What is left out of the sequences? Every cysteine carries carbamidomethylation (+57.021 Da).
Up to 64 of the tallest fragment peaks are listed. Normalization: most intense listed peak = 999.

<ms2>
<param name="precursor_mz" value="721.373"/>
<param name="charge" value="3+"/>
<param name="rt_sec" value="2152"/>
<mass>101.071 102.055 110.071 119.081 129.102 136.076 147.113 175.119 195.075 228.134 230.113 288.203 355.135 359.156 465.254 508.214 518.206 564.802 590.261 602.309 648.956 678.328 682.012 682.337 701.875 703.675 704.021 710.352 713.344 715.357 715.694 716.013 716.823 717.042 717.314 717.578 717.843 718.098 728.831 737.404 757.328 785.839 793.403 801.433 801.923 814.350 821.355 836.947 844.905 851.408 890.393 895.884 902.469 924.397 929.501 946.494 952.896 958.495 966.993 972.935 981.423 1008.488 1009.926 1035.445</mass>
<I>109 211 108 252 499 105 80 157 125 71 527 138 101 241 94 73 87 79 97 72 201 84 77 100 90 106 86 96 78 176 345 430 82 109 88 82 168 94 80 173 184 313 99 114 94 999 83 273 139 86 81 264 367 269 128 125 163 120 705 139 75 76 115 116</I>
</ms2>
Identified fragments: 147.113 (y1), 946.494 (y9), 737.404 (y14(2+)), 801.433 (y15(2+)), 836.947 (y16(2+)), 902.469 (y17(2+)), 966.993 (y18(2+)), 230.113 (b2), 359.156 (b3), 1008.488 (b19(2+)), 129.102 (y1-H2O), 715.357 (parent-H2O(3+)), 715.694 (parent-NH3(3+)), 101.071 (imm Q), 102.055 (imm E)
Match: TQEMAQAAKEKTQQTAQAAK (0.90)
Formula: C88H152N28O33S; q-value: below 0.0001

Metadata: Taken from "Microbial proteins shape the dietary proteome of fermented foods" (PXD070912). Enzyme used for proteolysis: trypsin. The peptide ions were fragmented by HCD; the mass spectrometer was Orbitrap Exploris 480.